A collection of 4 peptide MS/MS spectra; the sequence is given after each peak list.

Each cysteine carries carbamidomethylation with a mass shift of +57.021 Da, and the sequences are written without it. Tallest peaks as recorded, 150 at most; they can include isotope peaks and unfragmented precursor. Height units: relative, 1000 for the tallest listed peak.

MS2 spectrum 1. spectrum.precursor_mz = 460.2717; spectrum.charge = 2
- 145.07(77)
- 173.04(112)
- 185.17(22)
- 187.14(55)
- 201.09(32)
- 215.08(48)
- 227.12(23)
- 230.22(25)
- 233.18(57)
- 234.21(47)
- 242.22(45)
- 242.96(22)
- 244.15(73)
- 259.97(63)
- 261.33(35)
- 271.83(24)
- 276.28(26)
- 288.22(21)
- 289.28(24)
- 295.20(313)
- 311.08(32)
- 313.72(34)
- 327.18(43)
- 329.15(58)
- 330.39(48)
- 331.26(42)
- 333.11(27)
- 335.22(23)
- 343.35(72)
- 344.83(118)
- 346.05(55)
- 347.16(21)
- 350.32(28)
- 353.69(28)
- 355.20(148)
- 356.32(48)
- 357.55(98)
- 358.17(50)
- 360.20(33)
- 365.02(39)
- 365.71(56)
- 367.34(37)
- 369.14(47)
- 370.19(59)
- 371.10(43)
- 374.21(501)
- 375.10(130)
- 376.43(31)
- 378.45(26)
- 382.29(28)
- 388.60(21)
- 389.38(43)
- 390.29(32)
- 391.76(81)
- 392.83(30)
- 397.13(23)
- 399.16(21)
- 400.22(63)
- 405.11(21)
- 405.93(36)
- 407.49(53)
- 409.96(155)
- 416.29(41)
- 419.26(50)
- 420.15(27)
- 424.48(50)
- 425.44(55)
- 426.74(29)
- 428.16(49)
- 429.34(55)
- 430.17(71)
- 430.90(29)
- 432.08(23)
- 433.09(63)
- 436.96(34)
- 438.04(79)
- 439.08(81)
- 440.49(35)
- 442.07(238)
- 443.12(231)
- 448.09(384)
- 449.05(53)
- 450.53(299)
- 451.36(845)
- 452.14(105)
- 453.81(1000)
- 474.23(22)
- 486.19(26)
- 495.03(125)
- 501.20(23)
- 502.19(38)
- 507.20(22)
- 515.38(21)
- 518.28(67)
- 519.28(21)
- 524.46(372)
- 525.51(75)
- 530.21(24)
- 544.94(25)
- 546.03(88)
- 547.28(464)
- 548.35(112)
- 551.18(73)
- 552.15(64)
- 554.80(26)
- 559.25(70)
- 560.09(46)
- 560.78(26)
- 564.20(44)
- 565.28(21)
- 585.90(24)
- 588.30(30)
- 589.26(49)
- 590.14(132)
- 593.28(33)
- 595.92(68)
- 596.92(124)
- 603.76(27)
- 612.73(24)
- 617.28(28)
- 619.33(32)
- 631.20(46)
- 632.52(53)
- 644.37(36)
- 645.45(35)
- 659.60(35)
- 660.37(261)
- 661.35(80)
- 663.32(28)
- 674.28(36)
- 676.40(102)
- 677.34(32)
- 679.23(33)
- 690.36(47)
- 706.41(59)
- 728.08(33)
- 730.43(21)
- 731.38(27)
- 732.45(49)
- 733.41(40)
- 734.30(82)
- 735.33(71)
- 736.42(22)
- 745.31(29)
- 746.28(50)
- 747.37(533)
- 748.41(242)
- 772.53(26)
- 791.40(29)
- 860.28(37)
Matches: {"TASLFRPK": "99%"}
From protein: Serine hydroxymethyltransferase (KP509_03G092000, A0A8T2VDI4) | Protein's organism: Ceratopteris richardii | Measured neutral mass: 918.529 Da
Peak annotations: 451.36 -> p-H2O++, 747.37 -> y6, 374.21 -> y6++, 547.28 -> y4, 660.37 -> y5, 748.41 -> y6 13C, 409.96 -> y7++, 355.20 -> b4-H2O, 548.35 -> y4 13C, 173.04 -> b2, 676.40 -> b6, 661.35 -> y5 13C, 145.07 -> a2, 244.15 -> y2, 400.22 -> y3, 356.32 -> b4-H2O 13C, 502.19 -> b5-H2O, 677.34 -> b6 13C

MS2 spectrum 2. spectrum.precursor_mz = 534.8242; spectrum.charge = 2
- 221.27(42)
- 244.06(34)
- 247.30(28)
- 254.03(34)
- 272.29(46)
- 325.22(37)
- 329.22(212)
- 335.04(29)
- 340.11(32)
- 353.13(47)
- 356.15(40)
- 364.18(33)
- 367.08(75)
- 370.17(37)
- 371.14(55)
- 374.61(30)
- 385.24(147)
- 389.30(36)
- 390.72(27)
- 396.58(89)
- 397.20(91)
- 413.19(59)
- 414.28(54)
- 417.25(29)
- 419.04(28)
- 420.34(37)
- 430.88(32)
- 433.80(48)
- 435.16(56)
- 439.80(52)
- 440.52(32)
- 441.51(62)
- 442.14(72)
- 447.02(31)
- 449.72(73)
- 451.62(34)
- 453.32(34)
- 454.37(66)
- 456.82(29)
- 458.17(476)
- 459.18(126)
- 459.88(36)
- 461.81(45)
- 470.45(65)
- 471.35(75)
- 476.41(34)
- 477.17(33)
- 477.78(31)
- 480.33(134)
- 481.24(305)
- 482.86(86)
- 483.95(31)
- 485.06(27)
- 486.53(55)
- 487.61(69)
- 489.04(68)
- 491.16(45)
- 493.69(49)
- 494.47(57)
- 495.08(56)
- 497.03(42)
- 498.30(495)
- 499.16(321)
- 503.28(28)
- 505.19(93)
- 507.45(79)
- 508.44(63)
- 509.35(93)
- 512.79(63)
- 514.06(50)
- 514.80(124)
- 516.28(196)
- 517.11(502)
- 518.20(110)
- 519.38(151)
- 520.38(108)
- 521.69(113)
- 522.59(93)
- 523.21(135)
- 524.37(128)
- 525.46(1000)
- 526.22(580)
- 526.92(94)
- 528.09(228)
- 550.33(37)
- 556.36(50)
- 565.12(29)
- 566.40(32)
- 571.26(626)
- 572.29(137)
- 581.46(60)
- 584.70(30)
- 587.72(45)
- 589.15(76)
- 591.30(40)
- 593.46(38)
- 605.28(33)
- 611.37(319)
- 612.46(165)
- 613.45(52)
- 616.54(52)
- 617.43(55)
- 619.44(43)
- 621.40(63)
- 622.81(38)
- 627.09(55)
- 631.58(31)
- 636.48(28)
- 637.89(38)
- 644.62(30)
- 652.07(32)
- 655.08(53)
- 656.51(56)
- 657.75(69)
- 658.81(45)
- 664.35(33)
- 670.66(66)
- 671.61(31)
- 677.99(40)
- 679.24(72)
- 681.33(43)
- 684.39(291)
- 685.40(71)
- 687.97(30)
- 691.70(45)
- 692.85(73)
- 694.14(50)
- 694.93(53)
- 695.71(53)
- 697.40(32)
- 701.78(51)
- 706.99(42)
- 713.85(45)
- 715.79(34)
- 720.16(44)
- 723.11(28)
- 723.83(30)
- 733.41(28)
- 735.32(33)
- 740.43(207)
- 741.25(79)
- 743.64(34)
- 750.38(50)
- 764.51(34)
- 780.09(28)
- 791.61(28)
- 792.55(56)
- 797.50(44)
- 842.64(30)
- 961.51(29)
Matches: {"GLTLIIEPGR": "99%"}
From protein: diaminopimelate decarboxylase (KP509_14G008300, A0A8T2T5I2) | Protein's organism: Ceratopteris richardii | Measured neutral mass: 1067.634 Da
Peak annotations: 525.46 -> p-H2O++, 571.26 -> y5, 498.30 -> b5, 458.17 -> y4, 611.37 -> b6, 684.39 -> y6, 329.22 -> y3, 740.43 -> b7, 612.46 -> b6 13C, 385.24 -> b4, 572.29 -> y5 13C, 480.33 -> b5-H2O, 459.18 -> y4 13C, 741.25 -> b7 13C, 685.40 -> y6 13C, 797.50 -> y7

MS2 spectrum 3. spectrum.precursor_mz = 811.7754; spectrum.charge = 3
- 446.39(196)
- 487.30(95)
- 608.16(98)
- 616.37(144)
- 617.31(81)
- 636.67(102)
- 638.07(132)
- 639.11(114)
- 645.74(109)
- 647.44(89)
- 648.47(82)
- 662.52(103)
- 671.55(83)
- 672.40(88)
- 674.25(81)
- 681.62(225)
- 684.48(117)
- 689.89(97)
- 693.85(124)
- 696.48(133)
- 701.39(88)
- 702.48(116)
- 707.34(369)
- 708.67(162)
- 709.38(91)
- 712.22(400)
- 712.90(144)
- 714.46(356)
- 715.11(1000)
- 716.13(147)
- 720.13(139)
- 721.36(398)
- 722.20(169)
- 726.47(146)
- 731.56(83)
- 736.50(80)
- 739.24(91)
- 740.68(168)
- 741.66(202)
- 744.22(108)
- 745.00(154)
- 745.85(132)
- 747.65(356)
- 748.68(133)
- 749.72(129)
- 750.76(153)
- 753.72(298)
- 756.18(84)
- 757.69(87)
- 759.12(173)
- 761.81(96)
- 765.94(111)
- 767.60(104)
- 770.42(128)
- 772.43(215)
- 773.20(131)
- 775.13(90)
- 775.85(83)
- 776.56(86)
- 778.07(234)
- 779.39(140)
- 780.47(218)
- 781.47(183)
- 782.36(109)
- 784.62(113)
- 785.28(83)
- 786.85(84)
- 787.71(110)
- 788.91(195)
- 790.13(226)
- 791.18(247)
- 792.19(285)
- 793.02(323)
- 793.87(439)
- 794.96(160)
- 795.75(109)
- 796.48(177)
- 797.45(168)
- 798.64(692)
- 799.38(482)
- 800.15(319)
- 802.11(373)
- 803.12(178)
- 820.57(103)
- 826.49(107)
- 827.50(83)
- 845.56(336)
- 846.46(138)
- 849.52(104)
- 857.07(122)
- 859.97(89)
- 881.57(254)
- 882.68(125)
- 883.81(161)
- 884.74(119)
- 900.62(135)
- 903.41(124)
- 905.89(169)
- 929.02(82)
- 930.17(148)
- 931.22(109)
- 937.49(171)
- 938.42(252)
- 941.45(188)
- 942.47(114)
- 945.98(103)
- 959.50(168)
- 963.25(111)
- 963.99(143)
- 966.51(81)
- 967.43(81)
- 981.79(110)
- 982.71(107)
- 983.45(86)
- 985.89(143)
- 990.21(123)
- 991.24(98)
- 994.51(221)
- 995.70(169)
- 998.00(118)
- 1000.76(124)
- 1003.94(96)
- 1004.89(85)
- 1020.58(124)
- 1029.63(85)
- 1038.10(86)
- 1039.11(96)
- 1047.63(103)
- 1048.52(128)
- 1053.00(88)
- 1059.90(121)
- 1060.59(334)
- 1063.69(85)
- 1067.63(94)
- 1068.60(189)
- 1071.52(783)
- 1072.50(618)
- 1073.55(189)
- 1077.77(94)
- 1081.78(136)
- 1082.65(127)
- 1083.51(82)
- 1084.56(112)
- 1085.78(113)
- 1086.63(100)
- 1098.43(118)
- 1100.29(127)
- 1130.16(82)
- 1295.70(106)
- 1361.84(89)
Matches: {"LGSAVNLASATTFGALNTQGLSIAR": "90%"}
Measured neutral mass: 2432.304 Da
Peak annotations: 845.56 -> y8 or b18++, 446.39 -> y4, 959.50 -> y9, 726.47 -> b8 or y7-H2O, 616.37 -> y6, 1361.84 -> b15

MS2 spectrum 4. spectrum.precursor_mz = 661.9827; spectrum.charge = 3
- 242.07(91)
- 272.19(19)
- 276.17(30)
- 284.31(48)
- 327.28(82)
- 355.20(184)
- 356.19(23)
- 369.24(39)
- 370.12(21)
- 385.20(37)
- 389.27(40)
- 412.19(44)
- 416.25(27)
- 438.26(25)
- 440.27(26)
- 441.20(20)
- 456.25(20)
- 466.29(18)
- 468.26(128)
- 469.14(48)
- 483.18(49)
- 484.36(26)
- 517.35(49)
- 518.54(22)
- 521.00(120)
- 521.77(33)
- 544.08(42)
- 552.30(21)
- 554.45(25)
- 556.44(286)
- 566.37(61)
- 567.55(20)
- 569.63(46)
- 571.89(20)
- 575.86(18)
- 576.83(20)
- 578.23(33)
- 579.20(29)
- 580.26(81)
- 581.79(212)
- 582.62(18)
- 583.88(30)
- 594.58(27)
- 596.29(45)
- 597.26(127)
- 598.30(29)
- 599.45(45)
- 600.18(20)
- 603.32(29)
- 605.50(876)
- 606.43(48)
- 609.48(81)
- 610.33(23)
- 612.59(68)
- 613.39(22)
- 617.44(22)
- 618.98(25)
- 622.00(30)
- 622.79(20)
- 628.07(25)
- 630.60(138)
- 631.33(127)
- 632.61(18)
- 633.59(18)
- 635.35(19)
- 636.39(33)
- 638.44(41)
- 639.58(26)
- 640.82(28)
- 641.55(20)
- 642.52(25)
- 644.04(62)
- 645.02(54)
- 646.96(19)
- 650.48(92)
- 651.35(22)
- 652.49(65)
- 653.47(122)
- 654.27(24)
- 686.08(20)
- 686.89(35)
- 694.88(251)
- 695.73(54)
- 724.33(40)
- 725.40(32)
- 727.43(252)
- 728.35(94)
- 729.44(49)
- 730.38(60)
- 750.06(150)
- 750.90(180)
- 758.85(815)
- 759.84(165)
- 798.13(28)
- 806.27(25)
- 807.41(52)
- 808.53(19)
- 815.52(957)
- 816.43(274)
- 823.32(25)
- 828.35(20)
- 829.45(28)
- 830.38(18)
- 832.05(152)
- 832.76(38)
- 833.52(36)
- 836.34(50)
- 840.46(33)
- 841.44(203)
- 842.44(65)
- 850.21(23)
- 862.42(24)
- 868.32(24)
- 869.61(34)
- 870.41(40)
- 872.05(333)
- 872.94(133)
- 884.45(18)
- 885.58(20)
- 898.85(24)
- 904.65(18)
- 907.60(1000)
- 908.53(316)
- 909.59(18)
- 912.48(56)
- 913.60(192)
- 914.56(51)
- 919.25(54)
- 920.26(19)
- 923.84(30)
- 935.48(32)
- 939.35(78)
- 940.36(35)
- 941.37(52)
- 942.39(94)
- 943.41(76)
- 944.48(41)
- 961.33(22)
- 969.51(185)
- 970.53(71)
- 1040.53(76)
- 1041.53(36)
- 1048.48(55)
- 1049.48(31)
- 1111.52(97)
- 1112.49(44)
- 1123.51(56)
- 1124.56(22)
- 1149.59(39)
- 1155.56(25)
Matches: {"AVALIQQENWM[+15.9949]DAHDAR": "99%"}
From protein: Carboxypeptidase (KP509_07G068100, A0A8T2UD93) | Protein's organism: Ceratopteris richardii | Measured neutral mass: 1982.926 Da
Peak annotations: 907.60 -> y15++, 815.52 -> y13++, 605.50 -> y15+++, 758.85 -> y12++, 872.05 -> y14++, 694.88 -> y11++, 581.79 -> y14+++, 355.20 -> b4, 750.06 -> y12-H2O++, 630.60 -> y10++, 468.26 -> b5, 242.07 -> b3, 327.28 -> a4, 469.14 -> b5 13C, 596.29 -> b6, 356.19 -> b4 13C

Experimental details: Species: Ceratopteris richardii. The peptides come from proteins digested with trypsin. The measurements were made on Orbitrap Fusion. The fragment scans are low resolution (about ±0.5 m/z).